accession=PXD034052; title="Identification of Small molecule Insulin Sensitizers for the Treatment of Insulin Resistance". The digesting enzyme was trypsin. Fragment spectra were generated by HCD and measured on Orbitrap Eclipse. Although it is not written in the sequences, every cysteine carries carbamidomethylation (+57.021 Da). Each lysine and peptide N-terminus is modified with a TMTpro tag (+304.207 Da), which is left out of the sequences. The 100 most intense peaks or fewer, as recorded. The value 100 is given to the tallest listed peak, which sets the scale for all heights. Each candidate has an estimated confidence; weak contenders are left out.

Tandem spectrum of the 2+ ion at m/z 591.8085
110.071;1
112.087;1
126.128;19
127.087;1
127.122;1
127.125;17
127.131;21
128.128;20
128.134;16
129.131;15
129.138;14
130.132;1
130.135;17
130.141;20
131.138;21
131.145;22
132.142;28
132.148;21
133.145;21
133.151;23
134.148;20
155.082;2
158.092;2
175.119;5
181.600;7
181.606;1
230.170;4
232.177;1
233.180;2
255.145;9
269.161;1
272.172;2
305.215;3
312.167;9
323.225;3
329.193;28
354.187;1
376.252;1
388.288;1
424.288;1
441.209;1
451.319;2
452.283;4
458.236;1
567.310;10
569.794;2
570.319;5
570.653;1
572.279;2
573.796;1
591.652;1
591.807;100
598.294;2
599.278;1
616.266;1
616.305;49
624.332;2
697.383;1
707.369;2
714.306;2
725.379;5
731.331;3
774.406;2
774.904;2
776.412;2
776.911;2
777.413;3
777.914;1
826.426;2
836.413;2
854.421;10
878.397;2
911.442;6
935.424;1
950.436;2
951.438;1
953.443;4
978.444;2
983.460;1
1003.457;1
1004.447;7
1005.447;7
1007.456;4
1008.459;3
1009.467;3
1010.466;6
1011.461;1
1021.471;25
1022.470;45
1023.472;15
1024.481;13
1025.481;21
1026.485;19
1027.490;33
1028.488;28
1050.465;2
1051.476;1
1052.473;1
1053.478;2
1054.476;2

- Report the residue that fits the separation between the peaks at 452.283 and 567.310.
  The interval measures 115.027 and matches aspartate (D), residue mass 115.027.

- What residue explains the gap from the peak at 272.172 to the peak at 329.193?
  The spacing comes out at 57.021. That corresponds to glycine (G), residue mass 57.021.

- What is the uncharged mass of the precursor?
  Neutral mass = 2 × (m/z − 1.00728) = 1181.602 Da.

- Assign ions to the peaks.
  175.12 y1 +R | 272.17 y2 +P | 329.19 y3 +G | 458.24 y4 +E | 616.31 y6 +GT | 731.33 y7 +D | 452.28 b1 +F | 567.31 b2 +D | 624.33 b3 +G | 725.38 b4 +T | 854.42 b5 +E | 911.44 b6 +G | 158.09 y1-NH3 | 255.15 y2-NH3 | 312.17 y3-NH3 | 441.21 y4-NH3 | 598.29 y6-H2O | 599.28 y6-NH3 | 714.31 y7-NH3 | 707.37 b4-H2O | 836.41 b5-H2O | 424.29 a1 | 697.38 a4 | 826.43 a5 | 591.81 parent++ | 112.09 imm R-NH3 | 305.22 whole tag | 126.13 tag reporter | 127.12 tag reporter | 127.13 tag reporter | 127.13 tag reporter | 128.13 tag reporter | 128.13 tag reporter | 129.13 tag reporter | 129.14 tag reporter | 130.13 tag reporter | 130.14 tag reporter | 130.14 tag reporter | 131.14 tag reporter | 131.15 tag reporter | 132.14 tag reporter | 132.15 tag reporter | 133.15 tag reporter | 133.15 tag reporter | 134.15 tag reporter

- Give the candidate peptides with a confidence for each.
    FDGTEGPR (confidence 0.99)

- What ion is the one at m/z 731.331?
  m/z 731.331 is identified as y7, representing the last 7 residues (DGTEGPR), charge 1+.